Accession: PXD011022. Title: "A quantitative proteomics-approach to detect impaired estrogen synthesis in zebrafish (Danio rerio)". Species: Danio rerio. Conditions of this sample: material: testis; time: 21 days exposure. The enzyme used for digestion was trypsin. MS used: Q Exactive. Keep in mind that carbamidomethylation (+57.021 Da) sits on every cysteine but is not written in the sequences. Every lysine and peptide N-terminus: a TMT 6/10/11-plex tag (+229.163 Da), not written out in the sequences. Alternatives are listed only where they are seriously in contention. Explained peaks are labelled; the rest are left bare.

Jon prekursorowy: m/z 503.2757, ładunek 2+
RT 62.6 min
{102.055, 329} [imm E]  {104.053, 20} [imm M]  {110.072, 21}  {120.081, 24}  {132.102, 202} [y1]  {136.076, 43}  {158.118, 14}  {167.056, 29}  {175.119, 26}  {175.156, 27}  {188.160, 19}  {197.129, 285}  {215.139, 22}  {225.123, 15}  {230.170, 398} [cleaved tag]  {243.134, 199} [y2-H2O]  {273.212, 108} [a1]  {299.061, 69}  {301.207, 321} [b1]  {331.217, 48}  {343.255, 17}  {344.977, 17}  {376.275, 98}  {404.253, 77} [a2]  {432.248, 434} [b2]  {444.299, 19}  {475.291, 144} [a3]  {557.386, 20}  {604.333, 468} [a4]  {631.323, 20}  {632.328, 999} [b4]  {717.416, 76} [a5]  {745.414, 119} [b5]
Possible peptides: {"AMAELEI": "98%"}
Modifications: only the fixed ones | Formula: C41[13C]4H77N8[15N]O14S | Monoisotopic mass: 1004.5415 Da | Mass error: -4.6 ppm | Protein: Gelsolin (gsna, A0A8M9P366) | Species: Danio rerio | Observed mass: 1004.537 Da | Order taken from the database: A3-E4